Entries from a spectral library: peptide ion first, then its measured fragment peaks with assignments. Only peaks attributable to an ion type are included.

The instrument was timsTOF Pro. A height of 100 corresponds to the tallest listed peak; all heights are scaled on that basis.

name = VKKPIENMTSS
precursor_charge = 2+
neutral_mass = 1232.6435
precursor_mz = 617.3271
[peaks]
m/z 339.237 (34)(b3-NH3) m/z 356.265 (100)(b3) m/z 425.168 (31)(y4) m/z 512.284 (51)(b9-H2O^2) m/z 521.293 (78)(b9^2) m/z 555.801 (32)(b10-H2O^2) m/z 564.807 (82)(b10^2) m/z 585.269 (40)(internal PIENM) m/z 608.318 (24)(precursor-H2O^2) m/z 695.444 (54)(b6)
m/z 878.391 (56)(y8)
//
Estimated confidence: very strong